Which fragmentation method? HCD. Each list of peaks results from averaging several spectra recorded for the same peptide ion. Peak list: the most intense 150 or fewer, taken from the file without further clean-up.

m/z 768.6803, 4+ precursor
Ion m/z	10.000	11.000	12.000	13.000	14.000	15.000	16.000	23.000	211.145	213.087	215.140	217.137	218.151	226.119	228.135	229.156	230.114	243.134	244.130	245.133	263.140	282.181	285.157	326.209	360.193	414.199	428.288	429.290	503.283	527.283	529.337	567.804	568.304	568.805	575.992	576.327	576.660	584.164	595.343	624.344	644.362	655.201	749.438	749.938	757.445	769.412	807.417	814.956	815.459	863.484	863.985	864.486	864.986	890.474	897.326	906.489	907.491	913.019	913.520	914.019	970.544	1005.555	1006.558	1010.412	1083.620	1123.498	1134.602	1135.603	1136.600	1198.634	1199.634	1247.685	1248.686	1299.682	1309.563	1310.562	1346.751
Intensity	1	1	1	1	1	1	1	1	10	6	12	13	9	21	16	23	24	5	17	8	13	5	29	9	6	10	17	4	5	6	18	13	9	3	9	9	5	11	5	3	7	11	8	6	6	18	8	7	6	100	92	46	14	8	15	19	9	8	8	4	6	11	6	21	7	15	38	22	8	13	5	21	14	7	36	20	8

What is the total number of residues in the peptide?
29 amino acid residues.

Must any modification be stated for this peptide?
Nope.

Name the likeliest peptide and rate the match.
LMASHPGLVVELVPMVTRGDVILDTPLAK, 99%

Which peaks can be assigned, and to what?
211.145 internal PL | 215.140 internal EL-CO | 217.137 a2 | 218.151 y2 | 243.134 internal EL | 282.181 internal PLA | 428.288 y4 | 429.290 y4 M+1 | 503.283 b10(2+) | 529.337 y5 | 567.804 b11(2+) | 568.304 b11(2+) M+1 | 568.805 b11(2+) M+2 | 575.992 y16(3+) | 576.327 y16(3+) M+1 | 576.660 y16(3+) M+2 | 595.343 internal PGLVVE | 624.344 b12(2+) | 644.362 y6 | 749.438 y14(2+) | 749.938 y14(2+) M+1 | 757.445 y7 | 807.417 b8 | 814.956 y15(2+) | 815.459 y15(2+) M+1 | 863.484 y16(2+) | 863.985 y16(2+) M+1 | 864.486 y16(2+) M+2 | 864.986 y16(2+) M+3 | 906.489 b9 | 907.491 b9 M+1 | 913.019 y17(2+) | 913.520 y17(2+) M+1 | 914.019 y17(2+) M+2 | 1005.555 b10 | 1006.558 b10 M+1 | 1083.620 y20(2+) | 1134.602 b11 | 1135.603 b11 M+1 | 1136.600 b11 M+2 | 1247.685 b12 | 1248.686 b12 M+1 | 1346.751 b13

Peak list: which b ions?
b8, b9, b10, b11, b12 and b13.

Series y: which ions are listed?
y2, y4, y5, y6, y7, y14, y15, y16, y17 and y20.

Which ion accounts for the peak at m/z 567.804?
The signal at m/z 567.804 is annotated b11(2+): the first 11 residues (LMASHPGLVVE), charge 2+.